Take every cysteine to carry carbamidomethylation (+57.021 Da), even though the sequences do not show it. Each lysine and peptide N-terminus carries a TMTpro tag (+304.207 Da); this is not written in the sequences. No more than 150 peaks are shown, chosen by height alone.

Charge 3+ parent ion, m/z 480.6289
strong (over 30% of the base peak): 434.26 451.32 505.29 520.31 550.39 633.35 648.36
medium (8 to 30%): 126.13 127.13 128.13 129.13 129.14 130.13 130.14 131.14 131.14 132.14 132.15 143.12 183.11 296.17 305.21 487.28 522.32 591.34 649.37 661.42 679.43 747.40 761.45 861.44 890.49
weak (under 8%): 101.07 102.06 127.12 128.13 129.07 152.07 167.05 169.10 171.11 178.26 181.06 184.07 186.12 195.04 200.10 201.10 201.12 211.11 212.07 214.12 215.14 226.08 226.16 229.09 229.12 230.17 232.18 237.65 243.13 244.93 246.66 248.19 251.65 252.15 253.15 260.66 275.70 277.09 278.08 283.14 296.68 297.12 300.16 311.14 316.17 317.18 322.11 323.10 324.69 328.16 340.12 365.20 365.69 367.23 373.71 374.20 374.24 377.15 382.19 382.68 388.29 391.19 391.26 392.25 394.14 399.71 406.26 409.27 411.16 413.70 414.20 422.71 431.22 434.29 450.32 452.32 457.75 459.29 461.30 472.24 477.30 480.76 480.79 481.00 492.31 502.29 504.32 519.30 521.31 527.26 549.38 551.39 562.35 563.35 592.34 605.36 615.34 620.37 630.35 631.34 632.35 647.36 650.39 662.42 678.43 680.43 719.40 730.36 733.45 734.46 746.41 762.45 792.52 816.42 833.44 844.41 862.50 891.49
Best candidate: SQAGIEVK
ID confidence: very strong
Modifications: only the fixed ones
Calculated monoisotopic mass: 1438.8641 Da
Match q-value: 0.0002
Protein: Titin (Ttn, A2ASS6)
Residues: 895-902
Stretches of unproven order: none
Peaks accounted for: 648.36 -> b4; 451.32 -> y1; 550.39 -> y2; 520.31 -> b2; 132.14 -> tag reporter; 131.14 -> tag reporter; 679.43 -> y3; 131.14 -> tag reporter; 127.13 -> tag reporter; 126.13 -> tag reporter; 591.34 -> b3; 132.15 -> tag reporter; 649.37 -> b4 isotope; 761.45 -> b5; 890.49 -> b6; 130.13 -> tag reporter; 128.13 -> tag reporter; 305.21 -> tag ion; 129.14 -> tag reporter; 129.13 -> tag reporter; 143.12 -> GI-CO internal; 661.42 -> y3-H2O; 130.14 -> tag reporter; 452.32 -> y1 isotope; 392.25 -> b1; 127.12 -> tag reporter; 733.45 -> a5; 551.39 -> y2 isotope; 102.06 -> imm(E); 201.12 -> EV-CO internal; 680.43 -> y3 isotope; 563.35 -> a3; 521.31 -> b2 isotope; 101.07 -> imm(Q); 243.13 -> IE internal; 502.29 -> b2-H2O; 129.07 -> AG internal; 592.34 -> b3 isotope; 171.11 -> GI internal; 762.45 -> b5 isotope; 620.37 -> a4; 891.49 -> b6 isotope; 226.16 -> y1++; 200.10 -> QA internal; 631.34 -> b4-NH3; 492.31 -> a2; 662.42 -> y3-H2O isotope; 215.14 -> IE-CO internal; 734.46 -> a5 isotope; 630.35 -> b4-H2O; 211.11 -> EV-H2O internal; 862.50 -> a6; 792.52 -> y4; 275.70 -> y2++; 128.13 -> tag reporter; 300.16 -> GIE internal; 229.12 -> EV internal

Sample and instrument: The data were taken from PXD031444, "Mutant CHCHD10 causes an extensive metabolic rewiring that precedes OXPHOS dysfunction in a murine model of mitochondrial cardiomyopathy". The sample derives from Mus musculus. The peptides result from digestion with trypsin. For these measurements the instrument was Orbitrap Fusion Lumos and fragmentation was done by HCD.